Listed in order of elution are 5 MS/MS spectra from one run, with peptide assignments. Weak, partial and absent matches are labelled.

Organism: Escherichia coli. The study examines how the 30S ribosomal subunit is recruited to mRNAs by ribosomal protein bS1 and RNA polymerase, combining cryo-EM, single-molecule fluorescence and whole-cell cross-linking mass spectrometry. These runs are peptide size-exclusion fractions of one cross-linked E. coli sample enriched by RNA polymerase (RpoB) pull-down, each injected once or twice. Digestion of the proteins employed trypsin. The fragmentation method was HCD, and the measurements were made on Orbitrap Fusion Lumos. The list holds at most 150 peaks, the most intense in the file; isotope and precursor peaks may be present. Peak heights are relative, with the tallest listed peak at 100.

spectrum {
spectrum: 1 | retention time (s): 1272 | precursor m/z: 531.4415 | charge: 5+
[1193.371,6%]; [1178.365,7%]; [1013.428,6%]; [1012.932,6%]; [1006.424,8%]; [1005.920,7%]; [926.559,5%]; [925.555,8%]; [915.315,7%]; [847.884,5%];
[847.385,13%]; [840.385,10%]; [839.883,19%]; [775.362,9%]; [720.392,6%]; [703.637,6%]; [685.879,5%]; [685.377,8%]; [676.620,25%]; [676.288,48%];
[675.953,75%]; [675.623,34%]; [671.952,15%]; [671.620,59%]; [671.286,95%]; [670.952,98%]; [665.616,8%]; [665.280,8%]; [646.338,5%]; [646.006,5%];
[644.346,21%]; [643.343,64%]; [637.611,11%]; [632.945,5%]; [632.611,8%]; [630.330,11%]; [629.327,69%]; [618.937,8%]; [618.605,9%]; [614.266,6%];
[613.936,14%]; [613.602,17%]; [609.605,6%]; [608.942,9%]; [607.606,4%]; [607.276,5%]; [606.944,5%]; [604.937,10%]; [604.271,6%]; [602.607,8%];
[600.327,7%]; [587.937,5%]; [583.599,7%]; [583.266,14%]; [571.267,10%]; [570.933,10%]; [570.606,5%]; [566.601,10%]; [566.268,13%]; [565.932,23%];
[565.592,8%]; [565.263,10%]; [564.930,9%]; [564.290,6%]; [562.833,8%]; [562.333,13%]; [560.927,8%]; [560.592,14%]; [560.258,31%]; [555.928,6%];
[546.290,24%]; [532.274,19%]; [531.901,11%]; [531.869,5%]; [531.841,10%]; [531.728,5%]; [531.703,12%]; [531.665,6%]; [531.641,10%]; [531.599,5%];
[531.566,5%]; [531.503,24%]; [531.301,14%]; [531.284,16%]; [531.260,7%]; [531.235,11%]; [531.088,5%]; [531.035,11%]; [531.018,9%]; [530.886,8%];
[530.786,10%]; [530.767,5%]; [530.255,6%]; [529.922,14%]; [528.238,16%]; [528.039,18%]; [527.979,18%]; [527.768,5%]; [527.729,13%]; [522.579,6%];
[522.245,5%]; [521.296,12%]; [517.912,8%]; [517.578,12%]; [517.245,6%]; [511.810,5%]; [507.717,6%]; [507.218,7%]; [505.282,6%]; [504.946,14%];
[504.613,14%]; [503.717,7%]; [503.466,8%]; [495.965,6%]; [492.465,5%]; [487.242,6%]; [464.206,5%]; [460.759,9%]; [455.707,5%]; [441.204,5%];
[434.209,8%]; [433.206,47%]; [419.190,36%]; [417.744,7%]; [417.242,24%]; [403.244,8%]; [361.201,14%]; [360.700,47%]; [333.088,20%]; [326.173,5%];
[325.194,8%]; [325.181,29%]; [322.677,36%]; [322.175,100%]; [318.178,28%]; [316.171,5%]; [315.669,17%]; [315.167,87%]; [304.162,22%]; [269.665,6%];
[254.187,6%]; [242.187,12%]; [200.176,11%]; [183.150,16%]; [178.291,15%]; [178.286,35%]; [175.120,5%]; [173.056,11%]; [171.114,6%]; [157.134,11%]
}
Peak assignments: 175.12 -> y1 | 318.18 -> y2 | 433.21 -> y3 | 546.29 -> y4 | 643.34 -> y5 | 322.18 -> y5++ | 521.30 -> b4 | 325.18 -> b5++ | 720.39 -> b6 | 360.70 -> b6++ | 417.24 -> b7++ | 460.76 -> b8++ | 775.36 -> b13++ | 517.25 -> b13+++ | 839.88 -> b14++ | 560.26 -> b14+++ | 613.60 -> b15+++ | 632.61 -> b16+++ | 1005.92 -> b17++ | 670.95 -> b17+++ | 528.04 -> p-NH3^5 | 326.17 -> internal-DPI | 333.09 -> internal-C[+57.0215]GD | 322.68 -> y5++ iso1 | 361.20 -> b6++ iso1 | 417.74 -> b7++ iso1 | 434.21 -> y3 iso1 | 528.24 -> p-NH3^5 iso1 | 560.59 -> b14+++ iso1 | 560.93 -> b14+++ iso2 | 613.94 -> b15+++ iso1 | 614.27 -> b15+++ iso2 | 632.95 -> b16+++ iso1 | 644.35 -> y5 iso1 | 671.29 -> b17+++ iso1 | 671.62 -> b17+++ iso2 | 671.95 -> b17+++ iso3 | 840.39 -> b14++ iso1 | 1006.42 -> b17++ iso1
Proposed peptide: RLNHQAISATHC[+57.0215]C[+57.0215]EC[+57.0215]GDPIDE[+14.0157]R
Estimated confidence: 60%
Also possible: RLNHQAISATHC[+57.0215]C[+57.0215]EC[+57.0215]GDPID[+14.0157]ER [25%]
The peaks do not settle the modification site.

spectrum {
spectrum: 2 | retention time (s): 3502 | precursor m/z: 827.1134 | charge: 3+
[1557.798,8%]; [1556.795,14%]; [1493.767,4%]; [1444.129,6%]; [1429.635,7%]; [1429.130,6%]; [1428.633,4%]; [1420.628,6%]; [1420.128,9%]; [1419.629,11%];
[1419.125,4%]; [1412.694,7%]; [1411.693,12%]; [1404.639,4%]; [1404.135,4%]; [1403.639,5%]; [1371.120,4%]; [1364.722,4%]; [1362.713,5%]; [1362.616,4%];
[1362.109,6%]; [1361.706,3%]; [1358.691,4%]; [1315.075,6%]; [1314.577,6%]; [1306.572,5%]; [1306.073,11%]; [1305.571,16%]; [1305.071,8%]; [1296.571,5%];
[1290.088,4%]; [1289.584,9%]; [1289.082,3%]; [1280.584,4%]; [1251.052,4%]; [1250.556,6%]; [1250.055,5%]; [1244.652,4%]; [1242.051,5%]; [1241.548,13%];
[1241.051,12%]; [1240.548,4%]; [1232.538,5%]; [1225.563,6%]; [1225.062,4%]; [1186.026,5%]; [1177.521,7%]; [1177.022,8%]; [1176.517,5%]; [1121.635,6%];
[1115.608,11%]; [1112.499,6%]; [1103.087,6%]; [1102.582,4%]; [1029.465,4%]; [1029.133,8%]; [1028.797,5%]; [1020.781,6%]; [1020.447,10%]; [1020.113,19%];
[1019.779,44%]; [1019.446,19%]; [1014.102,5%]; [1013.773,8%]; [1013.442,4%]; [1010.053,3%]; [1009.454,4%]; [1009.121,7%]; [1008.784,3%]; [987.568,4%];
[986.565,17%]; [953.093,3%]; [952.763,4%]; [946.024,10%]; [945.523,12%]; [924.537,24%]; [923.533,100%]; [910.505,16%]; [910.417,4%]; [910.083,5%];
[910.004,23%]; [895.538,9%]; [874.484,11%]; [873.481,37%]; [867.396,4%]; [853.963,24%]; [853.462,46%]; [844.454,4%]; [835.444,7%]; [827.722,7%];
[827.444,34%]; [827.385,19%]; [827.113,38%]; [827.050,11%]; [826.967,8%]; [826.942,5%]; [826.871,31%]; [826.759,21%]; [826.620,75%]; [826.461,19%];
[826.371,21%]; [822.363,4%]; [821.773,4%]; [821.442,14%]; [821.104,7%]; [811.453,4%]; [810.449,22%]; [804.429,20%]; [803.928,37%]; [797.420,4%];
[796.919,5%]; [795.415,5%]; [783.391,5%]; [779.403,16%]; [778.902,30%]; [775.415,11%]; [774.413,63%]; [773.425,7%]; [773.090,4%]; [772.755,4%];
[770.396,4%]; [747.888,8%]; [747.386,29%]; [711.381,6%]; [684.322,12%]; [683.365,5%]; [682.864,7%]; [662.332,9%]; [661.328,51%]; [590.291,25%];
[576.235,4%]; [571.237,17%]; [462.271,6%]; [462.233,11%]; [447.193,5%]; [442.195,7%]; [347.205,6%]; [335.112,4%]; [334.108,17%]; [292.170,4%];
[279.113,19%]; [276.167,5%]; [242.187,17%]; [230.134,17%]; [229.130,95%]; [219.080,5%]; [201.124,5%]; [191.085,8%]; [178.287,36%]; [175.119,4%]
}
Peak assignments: 276.17 -> y2 | 347.21 -> y3 | 462.23 -> y4 | 590.29 -> y5 | 661.33 -> y6 | 774.41 -> y7 | 873.48 -> y8 | 986.57 -> y9 | 1115.61 -> y10 | 1244.65 -> y11 | 1358.69 -> y12 | 1556.80 -> y14 | 778.90 -> y14++ | 835.44 -> y15++ | 711.38 -> b7 | 810.45 -> b8 | 923.53 -> b9 | 462.27 -> b9++ | 1121.64 -> b11 | 1364.72 -> b13 | 682.86 -> b13++ | 1493.77 -> b14 | 747.39 -> b14++ | 803.93 -> b15++ | 853.46 -> b16++ | 910.00 -> b17++ | 945.52 -> b18++ | 1102.58 -> b21++ | 770.40 -> y14-NH3++ | 795.42 -> b15-NH3++ | 844.45 -> b16-H2O++ | 895.54 -> a9 | 821.10 -> p-H2O+++ | 821.44 -> p-NH3+++ | 827.11 -> p+++ | 442.20 -> internal-PTNE | 571.24 -> internal-PTNEE | 684.32 -> internal-PTNEEL | 662.33 -> y6 iso1 | 683.37 -> b13++ iso1 | 747.89 -> b14++ iso1 | 775.42 -> y7 iso1 | 779.40 -> y14++ iso1 | 804.43 -> b15++ iso1 | 811.45 -> b8 iso1 | 821.77 -> p-NH3+++ iso1 | 827.44 -> p+++ iso1 | 853.96 -> b16++ iso1 | 874.48 -> y8 iso1 | 910.51 -> b17++ iso1 | 924.54 -> b9 iso1 | 946.02 -> b18++ iso1 | 987.57 -> y9 iso1 | 1103.09 -> b21++ iso1 | 1557.80 -> y14 iso1
Proposed peptide: EGTRPAVVIPTNEELVIAQDASR[+14.0157]
Estimated confidence: 70%
Also possible: EGTRPAVVIPTNEELVIAQD[+14.0157]ASR [10%]
The peaks do not settle the modification site.

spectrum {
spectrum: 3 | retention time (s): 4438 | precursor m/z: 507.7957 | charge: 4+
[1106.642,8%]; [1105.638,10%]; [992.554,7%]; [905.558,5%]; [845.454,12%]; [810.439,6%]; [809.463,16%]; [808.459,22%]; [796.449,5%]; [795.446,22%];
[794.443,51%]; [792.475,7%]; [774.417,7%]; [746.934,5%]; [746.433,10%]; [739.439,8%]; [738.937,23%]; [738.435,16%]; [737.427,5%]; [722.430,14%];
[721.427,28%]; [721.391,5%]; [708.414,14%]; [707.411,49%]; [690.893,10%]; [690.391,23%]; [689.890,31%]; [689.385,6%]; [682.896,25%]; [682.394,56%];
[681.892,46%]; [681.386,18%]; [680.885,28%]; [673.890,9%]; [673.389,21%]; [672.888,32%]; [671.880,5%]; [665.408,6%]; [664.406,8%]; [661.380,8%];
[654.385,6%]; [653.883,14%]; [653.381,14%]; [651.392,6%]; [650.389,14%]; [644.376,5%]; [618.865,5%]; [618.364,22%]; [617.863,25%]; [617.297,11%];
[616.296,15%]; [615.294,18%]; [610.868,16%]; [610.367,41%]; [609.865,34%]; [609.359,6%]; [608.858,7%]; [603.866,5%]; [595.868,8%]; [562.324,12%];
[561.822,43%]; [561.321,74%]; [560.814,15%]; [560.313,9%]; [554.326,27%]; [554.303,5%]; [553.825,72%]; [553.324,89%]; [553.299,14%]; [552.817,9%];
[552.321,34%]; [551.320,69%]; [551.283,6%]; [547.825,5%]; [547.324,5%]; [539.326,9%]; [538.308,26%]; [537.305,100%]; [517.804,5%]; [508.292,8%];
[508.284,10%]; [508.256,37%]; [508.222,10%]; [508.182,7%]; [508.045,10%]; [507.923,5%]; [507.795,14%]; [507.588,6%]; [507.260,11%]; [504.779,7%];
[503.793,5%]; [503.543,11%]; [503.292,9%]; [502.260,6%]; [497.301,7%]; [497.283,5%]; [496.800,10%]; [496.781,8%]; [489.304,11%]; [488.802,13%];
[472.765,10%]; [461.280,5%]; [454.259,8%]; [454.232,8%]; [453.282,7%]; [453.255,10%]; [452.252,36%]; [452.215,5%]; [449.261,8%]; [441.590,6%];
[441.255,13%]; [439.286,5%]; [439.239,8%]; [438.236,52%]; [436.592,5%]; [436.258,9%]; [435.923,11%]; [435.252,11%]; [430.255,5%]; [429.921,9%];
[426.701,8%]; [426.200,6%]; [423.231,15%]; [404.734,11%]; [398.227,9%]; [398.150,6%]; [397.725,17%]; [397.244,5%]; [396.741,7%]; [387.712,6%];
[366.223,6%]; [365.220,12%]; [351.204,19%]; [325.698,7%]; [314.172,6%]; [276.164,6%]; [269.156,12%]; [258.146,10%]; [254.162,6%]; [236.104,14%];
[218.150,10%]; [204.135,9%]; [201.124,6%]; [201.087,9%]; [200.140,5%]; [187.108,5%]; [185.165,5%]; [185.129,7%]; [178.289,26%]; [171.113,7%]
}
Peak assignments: nothing assigned
Proposed peptide: not identified

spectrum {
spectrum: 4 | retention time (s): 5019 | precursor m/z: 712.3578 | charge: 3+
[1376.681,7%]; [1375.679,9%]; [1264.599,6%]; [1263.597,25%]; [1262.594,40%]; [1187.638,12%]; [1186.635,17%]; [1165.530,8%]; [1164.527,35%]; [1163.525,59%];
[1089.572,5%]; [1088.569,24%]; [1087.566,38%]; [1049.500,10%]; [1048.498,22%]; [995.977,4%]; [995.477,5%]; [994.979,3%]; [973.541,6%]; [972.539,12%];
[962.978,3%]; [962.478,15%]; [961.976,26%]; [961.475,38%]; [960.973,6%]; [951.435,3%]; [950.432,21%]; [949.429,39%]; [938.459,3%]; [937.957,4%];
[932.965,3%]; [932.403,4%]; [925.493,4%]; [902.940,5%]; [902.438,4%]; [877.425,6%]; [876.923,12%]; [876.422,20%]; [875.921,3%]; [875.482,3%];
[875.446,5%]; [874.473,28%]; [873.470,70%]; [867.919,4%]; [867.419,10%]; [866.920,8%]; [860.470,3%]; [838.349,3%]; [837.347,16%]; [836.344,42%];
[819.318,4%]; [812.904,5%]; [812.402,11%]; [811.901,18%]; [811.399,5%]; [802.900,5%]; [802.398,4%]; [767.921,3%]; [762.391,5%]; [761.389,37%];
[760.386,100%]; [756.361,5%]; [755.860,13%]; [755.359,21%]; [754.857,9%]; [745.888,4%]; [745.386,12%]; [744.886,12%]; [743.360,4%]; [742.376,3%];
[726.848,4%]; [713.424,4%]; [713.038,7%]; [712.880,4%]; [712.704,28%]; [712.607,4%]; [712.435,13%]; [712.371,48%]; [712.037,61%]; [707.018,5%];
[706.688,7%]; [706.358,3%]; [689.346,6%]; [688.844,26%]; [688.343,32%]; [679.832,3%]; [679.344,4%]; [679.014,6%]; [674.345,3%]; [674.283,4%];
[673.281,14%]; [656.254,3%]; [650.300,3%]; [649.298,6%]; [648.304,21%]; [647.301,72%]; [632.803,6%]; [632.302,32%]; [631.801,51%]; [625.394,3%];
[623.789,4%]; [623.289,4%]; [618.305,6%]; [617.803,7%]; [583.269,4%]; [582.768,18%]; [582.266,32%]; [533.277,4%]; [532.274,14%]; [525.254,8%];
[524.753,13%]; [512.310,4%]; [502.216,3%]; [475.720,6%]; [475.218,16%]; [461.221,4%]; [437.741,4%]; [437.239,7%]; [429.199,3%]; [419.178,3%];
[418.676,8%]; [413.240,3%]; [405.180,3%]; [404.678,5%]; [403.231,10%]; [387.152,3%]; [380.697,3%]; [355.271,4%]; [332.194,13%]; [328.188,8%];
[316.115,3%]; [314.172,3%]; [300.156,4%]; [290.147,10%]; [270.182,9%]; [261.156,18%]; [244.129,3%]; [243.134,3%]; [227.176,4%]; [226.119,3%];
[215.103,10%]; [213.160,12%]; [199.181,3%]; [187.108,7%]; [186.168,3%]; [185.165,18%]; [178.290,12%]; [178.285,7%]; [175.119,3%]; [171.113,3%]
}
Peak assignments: 261.16 -> y2 | 332.19 -> y3 | 403.23 -> y4 | 532.27 -> y5 | 647.30 -> y6 | 760.39 -> y7 | 380.70 -> y7++ | 873.47 -> y8 | 437.24 -> y8++ | 972.54 -> y9 | 1087.57 -> y10 | 1186.64 -> y11 | 244.13 -> b2 | 502.22 -> b4 | 673.28 -> b6 | 836.34 -> b7 | 418.68 -> b7++ | 949.43 -> b8 | 475.22 -> b8++ | 1048.50 -> b9 | 524.75 -> b9++ | 1163.53 -> b10 | 582.27 -> b10++ | 1262.59 -> b11 | 631.80 -> b11++ | 1375.68 -> b12 | 688.34 -> b12++ | 744.89 -> b13++ | 802.40 -> b14++ | 866.92 -> b15++ | 902.44 -> b16++ | 937.96 -> b17++ | 994.98 -> b18++ | 742.38 -> y7-H2O | 743.36 -> y7-NH3 | 995.48 -> y18-NH3++ | 226.12 -> b2-H2O | 656.25 -> b6-NH3 | 819.32 -> b7-NH3 | 932.40 -> b8-NH3 | 623.29 -> b11-NH3++ | 679.83 -> b12-NH3++ | 706.36 -> p-H2O+++ | 706.69 -> p-NH3+++ | 185.17 -> internal-LV-CO | 187.11 -> internal-VD-CO | 199.18 -> internal-IL-CO | 213.16 -> internal-LV | 215.10 -> internal-VD | 227.18 -> internal-IL | 314.17 -> internal-VDV | 316.12 -> internal-E[+14.0157]DG | 328.19 -> internal-LVD | 387.15 -> internal-DEAA | 429.20 -> internal-LDEA | 186.17 -> internal-LV-CO iso1 | 419.18 -> b7++ iso1 | 437.74 -> y8++ iso1 | 475.72 -> b8++ iso1 | 525.25 -> b9++ iso1 | 533.28 -> y5 iso1 | 582.77 -> b10++ iso1 | 583.27 -> b10++ iso2 | 623.79 -> b11-NH3++ iso1 | 632.30 -> b11++ iso1 | 632.80 -> b11++ iso2 | 648.30 -> y6 iso1 | 674.28 -> b6 iso1 | 688.84 -> b12++ iso1 | 689.35 -> b12++ iso2 | 707.02 -> p-NH3+++ iso1 | 745.39 -> b13++ iso1 | 745.89 -> b13++ iso2 | 761.39 -> y7 iso1 | 762.39 -> y7 iso2 | 802.90 -> b14++ iso1 | 837.35 -> b7 iso1 | 838.35 -> b7 iso2 | 867.42 -> b15++ iso1 | 867.92 -> b15++ iso2 | 874.47 -> y8 iso1 | 875.48 -> y8 iso2 | 902.94 -> b16++ iso1 | 938.46 -> b17++ iso1 | 950.43 -> b8 iso1 | 951.44 -> b8 iso2 | 973.54 -> y9 iso1 | 995.98 -> y18-NH3++ iso1 | 1049.50 -> b9 iso1 | 1088.57 -> y10 iso1 | 1089.57 -> y10 iso2 | 1164.53 -> b10 iso1 | 1165.53 -> b10 iso2 | 1187.64 -> y11 iso1 | 1263.60 -> b11 iso1 | 1264.60 -> b11 iso2 | 1376.68 -> b12 iso1
Proposed peptide: KDE[+14.0157]DGNYLVDVILDEAANK
Estimated confidence: 55%
Also possible: KDED[+14.0157]GNYLVDVILDEAANK [25%]; KD[+14.0157]EDGNYLVDVILDEAANK [10%]
The peaks do not settle the modification site.
Taxon: Escherichia coli

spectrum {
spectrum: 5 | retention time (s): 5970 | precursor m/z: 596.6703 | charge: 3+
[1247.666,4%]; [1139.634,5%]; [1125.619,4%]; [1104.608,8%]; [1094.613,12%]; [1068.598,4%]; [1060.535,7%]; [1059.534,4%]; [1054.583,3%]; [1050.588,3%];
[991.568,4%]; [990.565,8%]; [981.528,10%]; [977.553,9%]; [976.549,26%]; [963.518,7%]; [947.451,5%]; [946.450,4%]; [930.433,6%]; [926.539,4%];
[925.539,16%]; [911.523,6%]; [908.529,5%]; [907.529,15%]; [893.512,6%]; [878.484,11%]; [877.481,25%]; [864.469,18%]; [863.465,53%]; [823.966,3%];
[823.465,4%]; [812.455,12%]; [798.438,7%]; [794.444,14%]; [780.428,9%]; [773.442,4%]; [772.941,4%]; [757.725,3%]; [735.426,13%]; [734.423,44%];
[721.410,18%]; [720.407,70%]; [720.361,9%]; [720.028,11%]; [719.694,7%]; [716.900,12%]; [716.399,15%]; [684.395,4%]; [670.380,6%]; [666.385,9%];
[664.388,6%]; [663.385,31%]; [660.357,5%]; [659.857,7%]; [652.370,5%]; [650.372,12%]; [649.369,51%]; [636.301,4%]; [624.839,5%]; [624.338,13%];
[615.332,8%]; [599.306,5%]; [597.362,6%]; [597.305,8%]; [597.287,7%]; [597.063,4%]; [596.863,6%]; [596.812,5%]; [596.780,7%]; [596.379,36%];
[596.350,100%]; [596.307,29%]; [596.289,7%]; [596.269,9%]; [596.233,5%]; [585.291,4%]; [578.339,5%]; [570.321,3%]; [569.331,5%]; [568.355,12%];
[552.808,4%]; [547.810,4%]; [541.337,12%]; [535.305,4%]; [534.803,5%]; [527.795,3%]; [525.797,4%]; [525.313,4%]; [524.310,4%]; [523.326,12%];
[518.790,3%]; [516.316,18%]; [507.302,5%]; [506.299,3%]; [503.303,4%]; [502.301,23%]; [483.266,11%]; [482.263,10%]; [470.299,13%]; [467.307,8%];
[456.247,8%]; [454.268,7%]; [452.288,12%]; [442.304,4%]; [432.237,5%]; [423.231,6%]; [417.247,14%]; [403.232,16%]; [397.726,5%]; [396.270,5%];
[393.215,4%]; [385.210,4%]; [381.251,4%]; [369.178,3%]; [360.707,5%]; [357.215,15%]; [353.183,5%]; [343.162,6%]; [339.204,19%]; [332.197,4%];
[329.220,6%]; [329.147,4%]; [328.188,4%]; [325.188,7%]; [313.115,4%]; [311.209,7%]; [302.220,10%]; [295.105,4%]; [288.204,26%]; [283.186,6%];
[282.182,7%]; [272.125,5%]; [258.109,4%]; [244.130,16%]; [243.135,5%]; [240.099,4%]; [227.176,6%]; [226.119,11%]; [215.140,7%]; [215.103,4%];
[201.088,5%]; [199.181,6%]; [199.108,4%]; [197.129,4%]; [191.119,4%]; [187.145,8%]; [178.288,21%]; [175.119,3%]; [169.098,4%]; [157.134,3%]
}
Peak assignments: 175.12 -> y1 | 288.20 -> y2 | 403.23 -> y3 | 502.30 -> y4 | 649.37 -> y5 | 325.19 -> y5++ | 720.41 -> y6 | 360.71 -> y6++ | 863.47 -> y7 | 432.24 -> y7++ | 976.55 -> y8 | 1104.61 -> y9 | 552.81 -> y9++ | 1247.67 -> y10 | 624.34 -> y10++ | 659.86 -> y11++ | 716.40 -> y12++ | 772.94 -> y13++ | 823.47 -> y14++ | 244.13 -> b3 | 357.22 -> b4 | 470.30 -> b5 | 541.34 -> b6 | 684.40 -> b7 | 812.46 -> b8 | 925.54 -> b9 | 1068.60 -> b10 | 1139.63 -> b11 | 423.23 -> y7-H2O++ | 615.33 -> y10-H2O++ | 226.12 -> b3-H2O | 339.20 -> b4-H2O | 452.29 -> b5-H2O | 523.33 -> b6-H2O | 666.39 -> b7-H2O | 794.44 -> b8-H2O | 907.53 -> b9-H2O | 1050.59 -> b10-H2O | 329.22 -> a4 | 442.30 -> a5 | 187.15 -> internal-TI-CO | 197.13 -> internal-TI-H2O | 199.18 -> internal-IL-CO | 215.10 -> internal-AE[+14.0157] | 215.14 -> internal-TI | 227.18 -> internal-IL | 272.13 -> internal-E[+14.0157]Q | 328.19 -> internal-LAE[+14.0157] | 343.16 -> internal-AE[+14.0157]Q | 385.21 -> internal-E[+14.0157]QL | 456.25 -> internal-LAE[+14.0157]Q | 503.30 -> y4 iso1 | 624.84 -> y10++ iso1 | 650.37 -> y5 iso1 | 660.36 -> y11++ iso1 | 716.90 -> y12++ iso1 | 721.41 -> y6 iso1 | 773.44 -> y13++ iso1 | 823.97 -> y14++ iso1 | 864.47 -> y7 iso1 | 908.53 -> b9-H2O iso1 | 926.54 -> b9 iso1 | 977.55 -> y8 iso1
Proposed peptide: AATILAE[+14.0157]QLE[+14.0157]AFVDLR
Estimated confidence: 90%
Explained intensity: 48%
Taxon: Escherichia coli
Order not shown by the fragments: none